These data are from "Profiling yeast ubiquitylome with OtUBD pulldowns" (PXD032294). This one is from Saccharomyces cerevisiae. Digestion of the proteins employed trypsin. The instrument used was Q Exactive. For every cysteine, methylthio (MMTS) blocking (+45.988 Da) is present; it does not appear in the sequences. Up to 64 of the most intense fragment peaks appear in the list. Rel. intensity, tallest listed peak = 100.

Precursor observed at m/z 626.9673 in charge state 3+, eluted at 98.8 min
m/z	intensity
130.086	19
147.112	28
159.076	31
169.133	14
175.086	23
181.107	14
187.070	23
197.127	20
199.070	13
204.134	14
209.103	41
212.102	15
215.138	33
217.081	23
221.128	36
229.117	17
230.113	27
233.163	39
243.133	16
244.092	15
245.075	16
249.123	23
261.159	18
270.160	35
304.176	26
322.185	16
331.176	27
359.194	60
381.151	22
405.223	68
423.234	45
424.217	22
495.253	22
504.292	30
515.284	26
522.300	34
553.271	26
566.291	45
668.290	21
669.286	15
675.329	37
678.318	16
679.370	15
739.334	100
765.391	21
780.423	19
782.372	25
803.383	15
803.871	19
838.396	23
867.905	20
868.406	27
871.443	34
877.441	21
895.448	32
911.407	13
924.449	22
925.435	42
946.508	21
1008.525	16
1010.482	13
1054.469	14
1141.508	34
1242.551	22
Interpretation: AGTFLFTSESVGEGHPDK
Reliability: secure
Also possible: none in contention
Modified residues: none | Chemical formula: C83H123N21O29 | Monoisotopic mass: 1877.8796 Da | Precursor error: +0.3 ppm | Explained intensity: 27% | Observed mass: 1877.880 Da
Annotation:
739.33  y7
359.19  y3
925.44  y9
1141.51  y11
147.11  y1
230.11  b3
553.27  y5
838.40  y8
1242.55  y12
381.15  internal-GEGH
130.09  y1-NH3
212.10  b3-H2O
244.09  internal-GEG
1054.47  y10